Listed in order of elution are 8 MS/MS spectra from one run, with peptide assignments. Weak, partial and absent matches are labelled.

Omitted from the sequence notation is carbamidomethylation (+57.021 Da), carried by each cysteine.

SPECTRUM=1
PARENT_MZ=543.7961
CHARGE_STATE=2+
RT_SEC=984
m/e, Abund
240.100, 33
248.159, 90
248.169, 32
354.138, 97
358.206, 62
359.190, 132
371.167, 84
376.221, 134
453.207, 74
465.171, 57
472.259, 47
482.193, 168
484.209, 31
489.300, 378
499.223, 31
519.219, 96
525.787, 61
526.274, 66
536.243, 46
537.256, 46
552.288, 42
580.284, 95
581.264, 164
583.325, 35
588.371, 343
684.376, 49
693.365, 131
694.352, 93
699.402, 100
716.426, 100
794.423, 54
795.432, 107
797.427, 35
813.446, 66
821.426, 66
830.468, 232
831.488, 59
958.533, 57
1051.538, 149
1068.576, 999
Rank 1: not identified

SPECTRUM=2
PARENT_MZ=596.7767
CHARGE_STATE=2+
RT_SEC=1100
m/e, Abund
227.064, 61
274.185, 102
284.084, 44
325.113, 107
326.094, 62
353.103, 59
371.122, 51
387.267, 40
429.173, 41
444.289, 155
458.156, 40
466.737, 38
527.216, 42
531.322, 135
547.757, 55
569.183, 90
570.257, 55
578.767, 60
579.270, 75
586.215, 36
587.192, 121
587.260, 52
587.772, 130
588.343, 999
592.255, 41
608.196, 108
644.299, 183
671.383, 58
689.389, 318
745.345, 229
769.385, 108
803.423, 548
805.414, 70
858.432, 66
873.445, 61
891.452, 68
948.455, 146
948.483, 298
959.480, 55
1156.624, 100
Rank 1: no reliable match

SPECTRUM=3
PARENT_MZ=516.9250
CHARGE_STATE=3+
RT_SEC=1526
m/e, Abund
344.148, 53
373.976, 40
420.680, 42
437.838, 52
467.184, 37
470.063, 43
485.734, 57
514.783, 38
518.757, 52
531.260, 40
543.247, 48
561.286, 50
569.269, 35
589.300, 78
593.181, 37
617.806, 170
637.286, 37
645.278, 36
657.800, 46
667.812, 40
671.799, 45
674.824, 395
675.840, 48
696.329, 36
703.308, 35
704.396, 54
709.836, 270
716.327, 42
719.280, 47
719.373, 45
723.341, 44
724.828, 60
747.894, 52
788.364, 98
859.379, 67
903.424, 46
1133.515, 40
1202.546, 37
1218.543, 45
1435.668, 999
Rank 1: no confident match

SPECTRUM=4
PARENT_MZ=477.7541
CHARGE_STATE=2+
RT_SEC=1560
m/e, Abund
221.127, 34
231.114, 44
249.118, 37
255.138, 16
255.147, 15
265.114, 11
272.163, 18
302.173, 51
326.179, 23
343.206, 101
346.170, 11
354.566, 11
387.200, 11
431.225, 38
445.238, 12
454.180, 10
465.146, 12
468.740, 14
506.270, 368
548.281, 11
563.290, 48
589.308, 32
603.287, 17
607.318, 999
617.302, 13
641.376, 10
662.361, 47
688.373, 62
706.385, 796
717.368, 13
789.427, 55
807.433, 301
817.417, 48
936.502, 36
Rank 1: no reliable match

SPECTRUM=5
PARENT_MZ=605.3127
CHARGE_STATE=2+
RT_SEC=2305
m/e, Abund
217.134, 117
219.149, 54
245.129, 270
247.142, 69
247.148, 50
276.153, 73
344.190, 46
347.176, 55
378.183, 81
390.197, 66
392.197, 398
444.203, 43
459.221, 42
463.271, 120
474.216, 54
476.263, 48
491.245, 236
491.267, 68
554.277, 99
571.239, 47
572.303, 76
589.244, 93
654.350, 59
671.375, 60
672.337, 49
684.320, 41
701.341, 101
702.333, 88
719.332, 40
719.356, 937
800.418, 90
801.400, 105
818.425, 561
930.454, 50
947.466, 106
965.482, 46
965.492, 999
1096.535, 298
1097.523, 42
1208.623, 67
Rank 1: unknown

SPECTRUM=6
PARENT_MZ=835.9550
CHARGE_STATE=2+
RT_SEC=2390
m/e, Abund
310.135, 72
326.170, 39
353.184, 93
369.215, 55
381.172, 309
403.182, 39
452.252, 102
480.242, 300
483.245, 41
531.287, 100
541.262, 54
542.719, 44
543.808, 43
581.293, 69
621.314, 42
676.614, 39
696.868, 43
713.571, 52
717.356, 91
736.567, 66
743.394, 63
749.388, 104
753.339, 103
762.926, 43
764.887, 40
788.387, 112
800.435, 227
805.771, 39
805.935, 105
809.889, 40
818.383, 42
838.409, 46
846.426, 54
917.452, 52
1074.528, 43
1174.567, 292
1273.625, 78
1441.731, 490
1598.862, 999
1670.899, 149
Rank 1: unassigned
Part of the spectrum fits: QTPAVTGDLADADALGR/2 at m/z 835.92, with 531.287 -> y5; 717.356 -> y7; 788.387 -> y8; 1174.567 -> y12; 1441.731 -> y15

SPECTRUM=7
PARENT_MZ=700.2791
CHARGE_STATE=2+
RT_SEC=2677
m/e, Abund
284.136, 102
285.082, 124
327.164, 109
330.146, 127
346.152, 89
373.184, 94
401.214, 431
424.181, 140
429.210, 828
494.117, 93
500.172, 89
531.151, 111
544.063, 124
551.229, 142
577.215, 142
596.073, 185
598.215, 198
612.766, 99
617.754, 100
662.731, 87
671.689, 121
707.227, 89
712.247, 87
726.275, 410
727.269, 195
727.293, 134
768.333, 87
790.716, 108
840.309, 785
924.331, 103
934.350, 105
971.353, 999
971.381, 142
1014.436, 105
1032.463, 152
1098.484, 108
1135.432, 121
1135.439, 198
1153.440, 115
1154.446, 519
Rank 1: not identified

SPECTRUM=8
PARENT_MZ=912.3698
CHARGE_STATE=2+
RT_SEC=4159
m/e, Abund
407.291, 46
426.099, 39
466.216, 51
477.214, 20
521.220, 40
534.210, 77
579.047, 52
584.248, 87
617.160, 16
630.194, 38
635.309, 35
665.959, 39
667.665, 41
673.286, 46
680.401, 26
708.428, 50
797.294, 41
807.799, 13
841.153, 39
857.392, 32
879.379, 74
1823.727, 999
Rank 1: unassigned

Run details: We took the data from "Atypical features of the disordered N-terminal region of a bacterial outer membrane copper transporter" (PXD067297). Derived from Caulobacter vibrioides NA1000. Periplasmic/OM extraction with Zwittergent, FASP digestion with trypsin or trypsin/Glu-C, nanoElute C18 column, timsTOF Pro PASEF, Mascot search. The sample: strain: NA1000; medium: PYE. Digestion was done with trypsin. Recorded on timsTOF Pro.